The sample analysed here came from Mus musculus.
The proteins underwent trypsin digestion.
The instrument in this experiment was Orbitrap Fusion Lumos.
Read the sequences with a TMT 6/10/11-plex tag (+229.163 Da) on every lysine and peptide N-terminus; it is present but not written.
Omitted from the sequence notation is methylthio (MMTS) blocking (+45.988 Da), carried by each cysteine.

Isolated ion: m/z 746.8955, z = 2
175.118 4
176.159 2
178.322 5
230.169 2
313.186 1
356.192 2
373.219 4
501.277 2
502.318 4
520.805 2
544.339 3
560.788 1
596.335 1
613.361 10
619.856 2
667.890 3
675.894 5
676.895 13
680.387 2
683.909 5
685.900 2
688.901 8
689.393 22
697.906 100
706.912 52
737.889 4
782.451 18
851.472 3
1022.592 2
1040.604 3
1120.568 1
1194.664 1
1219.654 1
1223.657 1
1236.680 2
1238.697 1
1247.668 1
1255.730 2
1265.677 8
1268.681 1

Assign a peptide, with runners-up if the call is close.
TGRS[Phospho]PALQPTR 99%

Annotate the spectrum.
  175.118 y1+
  373.219 y3+
  501.277 y4+
  782.451 y7+
  544.339 b3+
  1120.568 b8+
  560.788 b8++
  356.192 y3-NH3+
  851.472 y8-H3PO4+
  613.361 b4-H3PO4+
  1022.592 b8-H3PO4+
  697.906 prec-H3PO4++
  737.889 prec-H2O++
  313.186 int. ALQ
  230.169 whole tag

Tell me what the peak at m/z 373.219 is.
Ion y3+ is the peak at m/z 373.219: the last 3 residues (PTR), charge 1+.

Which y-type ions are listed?
y1, y3, y4 and y7.